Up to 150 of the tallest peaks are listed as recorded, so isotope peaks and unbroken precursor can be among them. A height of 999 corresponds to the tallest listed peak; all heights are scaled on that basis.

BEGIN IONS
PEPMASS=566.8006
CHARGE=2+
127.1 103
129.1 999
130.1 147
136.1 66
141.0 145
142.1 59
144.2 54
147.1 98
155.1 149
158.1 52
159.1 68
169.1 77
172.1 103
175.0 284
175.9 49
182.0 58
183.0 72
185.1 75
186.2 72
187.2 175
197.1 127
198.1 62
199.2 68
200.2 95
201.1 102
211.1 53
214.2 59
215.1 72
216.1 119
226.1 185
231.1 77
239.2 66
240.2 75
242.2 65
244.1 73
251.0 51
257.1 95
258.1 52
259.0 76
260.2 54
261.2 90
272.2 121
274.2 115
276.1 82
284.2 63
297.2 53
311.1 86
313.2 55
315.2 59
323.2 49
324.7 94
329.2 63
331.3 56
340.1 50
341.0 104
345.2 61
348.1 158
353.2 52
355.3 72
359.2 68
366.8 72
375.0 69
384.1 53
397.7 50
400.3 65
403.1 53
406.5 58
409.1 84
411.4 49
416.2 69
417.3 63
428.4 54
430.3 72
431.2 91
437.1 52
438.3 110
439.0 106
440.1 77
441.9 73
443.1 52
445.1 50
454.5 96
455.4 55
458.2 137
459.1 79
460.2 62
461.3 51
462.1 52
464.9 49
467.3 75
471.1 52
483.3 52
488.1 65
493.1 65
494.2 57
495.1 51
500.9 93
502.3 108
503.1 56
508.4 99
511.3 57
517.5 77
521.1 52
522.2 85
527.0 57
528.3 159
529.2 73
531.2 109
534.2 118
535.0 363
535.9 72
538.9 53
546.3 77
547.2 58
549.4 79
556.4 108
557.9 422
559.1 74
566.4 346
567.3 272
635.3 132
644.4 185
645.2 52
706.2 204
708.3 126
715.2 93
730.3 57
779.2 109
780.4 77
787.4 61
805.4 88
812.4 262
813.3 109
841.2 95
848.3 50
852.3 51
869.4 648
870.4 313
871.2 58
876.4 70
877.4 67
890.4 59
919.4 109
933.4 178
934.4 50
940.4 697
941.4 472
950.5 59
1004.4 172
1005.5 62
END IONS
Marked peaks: 940.4 b9-H2O, 941.4 b9-H2O 13C, 557.9 p-H2O++, 175.0 y1, 933.4 y8, 1004.4 y9, 708.3 y5, 779.2 y6, 172.1 a2, 257.1 b3, 200.2 b2, 522.2 y4, 276.1 y2, 240.2 b3-NH3, 183.0 b2-NH3, 876.4 y7, 159.1 W immonium, 239.2 b3-H2O, 1005.5 y9 13C, 182.0 b2-H2O, 934.4 y8 13C
Likeliest peptide: KAGPAWM(+15.99)VTR
Est. probability: 99%
Next best: -
Modified residues: oxidation on M7; Elemental formula: C50H81N15O13S; Theoretical neutral mass: 1131.5859 Da; Error: +0.7 ppm; From protein: Microtubule-associated protein 6 (Map6, Q7TSJ2); Observed mass: 1131.587 Da; Order taken from the database: M7-V8

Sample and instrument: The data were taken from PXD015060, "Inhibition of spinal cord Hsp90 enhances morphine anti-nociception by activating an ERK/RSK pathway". The specimen is from Mus musculus. Experimental condition: material: spinal cord lysate; extract: SDS-PAGE gel slice, in-gel trypsin digest. Mass spectrometer used: Orbitrap Fusion Lumos. Expect fragment mass errors of up to 0.5 m/z.